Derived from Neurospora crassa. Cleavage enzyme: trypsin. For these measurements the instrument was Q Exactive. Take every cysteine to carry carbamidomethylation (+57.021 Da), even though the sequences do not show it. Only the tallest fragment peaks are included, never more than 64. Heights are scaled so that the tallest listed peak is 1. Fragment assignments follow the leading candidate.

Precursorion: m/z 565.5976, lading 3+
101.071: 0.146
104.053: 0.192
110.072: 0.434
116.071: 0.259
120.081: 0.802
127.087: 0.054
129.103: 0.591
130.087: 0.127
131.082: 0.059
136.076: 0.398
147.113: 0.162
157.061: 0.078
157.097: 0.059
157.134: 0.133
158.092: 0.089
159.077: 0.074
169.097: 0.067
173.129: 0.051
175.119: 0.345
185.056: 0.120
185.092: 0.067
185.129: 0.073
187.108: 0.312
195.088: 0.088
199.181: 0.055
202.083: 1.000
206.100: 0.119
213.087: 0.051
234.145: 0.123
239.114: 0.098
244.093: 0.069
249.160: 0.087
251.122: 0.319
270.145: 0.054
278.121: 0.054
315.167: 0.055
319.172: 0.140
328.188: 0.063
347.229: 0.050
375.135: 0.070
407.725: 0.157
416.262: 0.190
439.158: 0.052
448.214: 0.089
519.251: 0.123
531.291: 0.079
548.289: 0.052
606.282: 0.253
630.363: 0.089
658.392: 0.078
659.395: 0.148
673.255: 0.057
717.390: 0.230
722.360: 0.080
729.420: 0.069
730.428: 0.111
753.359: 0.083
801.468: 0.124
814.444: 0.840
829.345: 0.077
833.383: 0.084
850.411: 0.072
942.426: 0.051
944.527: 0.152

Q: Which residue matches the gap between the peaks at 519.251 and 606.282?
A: The match is serine (S): gap 87.031, residue mass 87.032.

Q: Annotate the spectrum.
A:
175.12	y1 +R
319.17	y3 +SG
519.25	y5 +AE
606.28	y6 +S
157.10	b2 +GV
448.21	b5 +YAG
829.35	b8 +HED
942.43	b9 +L
158.09	y1-NH3
251.12	y5-H2O^2
129.10	a2
439.16	int. GHED
110.07	immonium H
120.08	immonium F
136.08	immonium Y

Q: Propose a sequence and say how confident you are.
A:
1. GVYAGHEDLFSAESGR 0.99